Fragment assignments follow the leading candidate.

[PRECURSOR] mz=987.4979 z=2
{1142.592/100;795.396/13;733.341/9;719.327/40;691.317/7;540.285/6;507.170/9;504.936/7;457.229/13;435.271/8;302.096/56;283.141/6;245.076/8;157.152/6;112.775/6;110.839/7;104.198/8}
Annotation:
- y3, 435.271
- y7, 795.396
- y10, 1142.592
- b4, 457.229
- b6, 719.327
- DE internal, 245.076
- DEFD internal, 507.170
Leading candidate: IVDEFDIPHISTGDIFR 0.90
PTMs: none
Theoretical neutral mass: 1972.9894 Da
Precursor mass error: -4.1 ppm
Intensity explained: 62%
Bonds covered: 5 of 16
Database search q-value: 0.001
Precursor neutral mass: 1972.981 Da
Order taken from the database: I1-E4, F5-D6, P8-I10, S11-D14, I15-R17

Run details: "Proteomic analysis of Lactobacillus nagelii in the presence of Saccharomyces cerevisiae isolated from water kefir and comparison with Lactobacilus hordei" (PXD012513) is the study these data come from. Conditions of this sample: organism: Liquorilactobacillus hordei; strain: TMW 1.1822; material: whole culture cells; treatment: none (single culture); time: 10 hour; medium: water kefir medium. The digestion used trypsin. Instrument: Q Exactive HF, HCD.